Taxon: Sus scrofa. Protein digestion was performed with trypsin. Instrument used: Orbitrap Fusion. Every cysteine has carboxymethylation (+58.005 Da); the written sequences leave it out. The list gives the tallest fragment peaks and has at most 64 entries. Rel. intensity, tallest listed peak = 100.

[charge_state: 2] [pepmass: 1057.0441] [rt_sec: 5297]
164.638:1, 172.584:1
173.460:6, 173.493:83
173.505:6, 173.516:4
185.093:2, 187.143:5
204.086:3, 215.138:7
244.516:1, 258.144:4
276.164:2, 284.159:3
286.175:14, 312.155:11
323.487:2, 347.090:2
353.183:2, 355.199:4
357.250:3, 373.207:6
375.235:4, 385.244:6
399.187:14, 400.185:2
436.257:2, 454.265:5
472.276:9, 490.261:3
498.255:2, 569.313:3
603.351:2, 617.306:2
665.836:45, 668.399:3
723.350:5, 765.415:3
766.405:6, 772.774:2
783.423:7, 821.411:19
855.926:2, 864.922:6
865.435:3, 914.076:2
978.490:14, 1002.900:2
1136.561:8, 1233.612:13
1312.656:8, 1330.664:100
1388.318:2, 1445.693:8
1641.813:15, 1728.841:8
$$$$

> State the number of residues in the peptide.
The peptide has 20 residues.

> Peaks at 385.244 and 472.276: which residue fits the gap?
The separation is 87.032, consistent with serine (S) at residue mass 87.032.

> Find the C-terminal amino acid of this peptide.
Residue: arginine (R).

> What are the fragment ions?
276.164 y2+, 375.235 y3+, 490.261 y4+, 603.351 y5+, 766.405 y6+, 978.490 y8+, 1136.561 y10+, 1233.612 y11+, 617.306 y11++, 1330.664 y12+, 665.836 y12++, 1445.693 y13+, 723.350 y13++, 1641.813 y15+, 821.411 y15++, 1728.841 y16+, 864.922 y16++, 215.138 b2+, 286.175 b3+, 385.244 b4+, 472.276 b5+, 668.399 b7+, 783.423 b8+, 1312.656 y12-H2O+, 855.926 y16-H2O++, 454.265 b5-H2O+, 765.415 b8-H2O+, 187.143 a2+, 357.250 a4+, 185.093 SP internal, 258.144 AVS internal, 284.159 VSP internal, 312.155 PVD internal, 353.183 PPGT internal, 355.199 AVSP internal, 399.187 SPVD internal

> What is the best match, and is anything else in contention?
TLAVSPVDPPGTPDYIDVTR (prob. 99%)

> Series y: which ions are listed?
y2, y3, y4, y5, y6, y8, y10, y11, y12, y13, y15 and y16.

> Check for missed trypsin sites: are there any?
No missed sites.

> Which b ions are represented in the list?
b2, b3, b4, b5, b7 and b8.

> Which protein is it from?
Titin (A0A480SN35), residues 22624 to 22643 (not unique: other genes encoding it, 18).